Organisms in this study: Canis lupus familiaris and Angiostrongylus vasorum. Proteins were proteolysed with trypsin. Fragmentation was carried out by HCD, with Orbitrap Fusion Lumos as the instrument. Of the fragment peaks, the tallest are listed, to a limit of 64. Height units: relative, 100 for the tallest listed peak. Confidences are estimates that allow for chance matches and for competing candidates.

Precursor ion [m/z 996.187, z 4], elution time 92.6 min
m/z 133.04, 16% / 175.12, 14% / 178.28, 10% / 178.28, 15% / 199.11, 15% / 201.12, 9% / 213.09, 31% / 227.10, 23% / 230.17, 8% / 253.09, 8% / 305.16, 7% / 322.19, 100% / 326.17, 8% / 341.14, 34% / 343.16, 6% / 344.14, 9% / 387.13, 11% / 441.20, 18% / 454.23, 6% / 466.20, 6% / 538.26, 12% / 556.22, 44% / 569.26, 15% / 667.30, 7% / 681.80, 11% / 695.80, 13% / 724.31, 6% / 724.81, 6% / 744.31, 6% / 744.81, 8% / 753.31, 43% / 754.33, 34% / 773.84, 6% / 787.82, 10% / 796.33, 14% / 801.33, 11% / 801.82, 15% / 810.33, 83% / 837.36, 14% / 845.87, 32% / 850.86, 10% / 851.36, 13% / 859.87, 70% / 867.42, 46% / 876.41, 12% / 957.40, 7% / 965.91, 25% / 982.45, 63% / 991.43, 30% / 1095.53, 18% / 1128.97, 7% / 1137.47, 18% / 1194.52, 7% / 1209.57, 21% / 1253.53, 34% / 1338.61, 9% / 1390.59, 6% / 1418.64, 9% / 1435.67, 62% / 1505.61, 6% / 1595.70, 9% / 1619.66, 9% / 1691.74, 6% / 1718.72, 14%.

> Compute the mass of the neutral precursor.
Applying (m/z − 1.00728) × 4 yields 3980.719 Da.

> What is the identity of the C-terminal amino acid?
That is arginine (R).

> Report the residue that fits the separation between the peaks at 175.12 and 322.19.
The match is phenylalanine (F): gap 147.07, residue mass 147.07.

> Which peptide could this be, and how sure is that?
GDAC[+57.0215]K[+229.1629]DDFDHDNVPDIDDIC[+57.0215]PENIDISETDFR - 99%

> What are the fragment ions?
133.04: immonium C(cam); 175.12: y(1)+; 199.11: int PE-CO; 201.12: int IS; 213.09: int PD; 227.10: int PE; 230.17: tag ion; 253.09: int DH; 305.16: y(2)-NH3+; 322.19: y(2)+; 326.17: int PDI; 341.14: int PEN; 343.16: int NID; 344.14: int DID; 387.13: int C[+57.0215]PE; 441.20: int PDID; 454.23: int PENI; 466.20: int HDNV; 538.26: y(4)+; 556.22: int PDIDD; 569.26: int PENID; 695.80: b(10)++; 744.31: b(11)-H2O++; 744.81: b(11)-H2O++ iso1; 753.31: b(11)++; 754.33: y(6)+; 801.33: b(12)-H2O++; 801.82: b(12)-NH3++; 810.33: b(12)++; 850.86: b(13)-H2O++; 851.36: b(13)-NH3++; 859.87: b(13)++; 867.42: y(7)+; 876.41: b(6)+; 957.40: b(15)-NH3++; 965.91: b(15)++; 982.45: y(8)+; 991.43: b(7)+; 1095.53: y(9)+; 1128.97: b(18)-NH3++; 1137.47: b(18)++; 1209.57: y(10)+; 1253.53: b(9)+; 1338.61: y(11)+; 1390.59: b(10)+; 1418.64: y(12)-NH3+; 1435.67: y(12)+; 1505.61: b(11)+; 1595.70: y(13)+; 1619.66: b(12)+; 1718.72: b(13)+